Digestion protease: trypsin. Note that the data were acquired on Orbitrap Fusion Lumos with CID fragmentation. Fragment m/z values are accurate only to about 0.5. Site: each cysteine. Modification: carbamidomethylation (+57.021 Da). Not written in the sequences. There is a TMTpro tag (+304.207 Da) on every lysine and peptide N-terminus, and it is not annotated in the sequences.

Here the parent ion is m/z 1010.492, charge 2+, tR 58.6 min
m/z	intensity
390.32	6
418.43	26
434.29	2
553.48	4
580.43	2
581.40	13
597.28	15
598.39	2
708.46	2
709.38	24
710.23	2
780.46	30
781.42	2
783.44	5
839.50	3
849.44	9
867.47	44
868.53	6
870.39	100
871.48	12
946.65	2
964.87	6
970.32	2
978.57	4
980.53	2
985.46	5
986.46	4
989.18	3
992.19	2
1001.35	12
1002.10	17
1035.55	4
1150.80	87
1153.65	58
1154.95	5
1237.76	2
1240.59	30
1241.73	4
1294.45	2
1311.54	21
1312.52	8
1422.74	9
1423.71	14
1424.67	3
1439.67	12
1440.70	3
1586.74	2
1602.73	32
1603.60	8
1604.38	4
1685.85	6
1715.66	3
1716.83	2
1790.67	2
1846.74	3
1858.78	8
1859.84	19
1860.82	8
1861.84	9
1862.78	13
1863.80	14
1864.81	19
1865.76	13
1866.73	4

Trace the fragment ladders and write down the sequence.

Charge 2+ and m/z 1010.492 put the neutral mass of the precursor at 2018.969 Da.

y series | from C-terminus | start H2O + H+ (19.018):
y? 434.29: +415.27 = an unassigned stretch
y? 597.28: +162.99 = Y
y? 783.44: +186.16 = a gap that may be W, or A + D, or E + G, or S + V (this step gives no order)
y? 870.39: +86.95 = S
y? 985.46: +115.07 = D
y? 1153.65: +168.19 = a gap that may be A + P (this step gives no order)
y? 1240.59: +86.94 = S
y? 1311.54: +70.95 = A
y? 1439.67: +128.13 = Q
y? 1602.73: +163.06 = Y
From the final y ion to the full peptide (MH+): 417.25 = L/I with the terminal +304.21

For the b series, read from the N-terminus and start from a proton (1.007):
b1 418.43: +417.42 = L/I with the terminal +304.21
b2 581.40: +162.97 = Y
b3 709.38: +127.98 = Q
b4 780.46: +71.08 = A
b5 867.47: +87.01 = S
b7 1035.55: +168.08 = a gap that may be A + P (this step gives no order)
b8 1150.80: +115.25 = D
b9 1237.76: +86.96 = S
b? 1423.71: +185.95 = a gap that may be W, or A + D, or E + G, or S + V (this step gives no order)
b? 1586.74: +163.03 = Y
b? 1685.85: +99.11 = V
MH+ less water exceeds the last b ion by 316.12, corresponding to a gap that may be C(+57.02) + R (this step gives no order)

Sequence with mass gaps: LYQAS{168.08}DS{185.95}YV{316.12}. Mass does not tell L from I, so L stands for either.

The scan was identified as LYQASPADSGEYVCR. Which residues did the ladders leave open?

168.08: PA, 168.090 by calculation
185.95: GE, 186.064 by calculation
316.12: C[Carbamidomethyl]R, 316.132 by calculation
The peptide's calculated mass is 2018.969 Da.

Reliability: confident
What each peak is: 390.32 a1 | 418.43 b1 | 434.29 y3 | 553.48 a2 | 581.40 b2 | 597.28 y4 | 598.39 y4 13C | 708.46 y5-H2O | 709.38 b3 | 710.23 b3 13C | 780.46 b4 | 781.42 b4 13C | 783.44 y6 | 839.50 a5 | 849.44 b5-H2O | 867.47 b5 | 868.53 b5 13C | 870.39 y7 | 871.48 y7 13C | 946.65 b6-H2O | 985.46 y8 | 986.46 y8 13C | 1001.35 parent-H2O++ | 1035.55 b7 | 1150.80 b8 | 1153.65 y10 | 1237.76 b9 | 1240.59 y11 | 1241.73 y11 13C | 1311.54 y12 | 1312.52 y12 13C | 1423.71 b11 | 1424.67 b11 13C | 1439.67 y13 | 1440.70 y13 13C | 1586.74 b12 | 1602.73 y14 | 1603.60 y14 13C | 1685.85 b13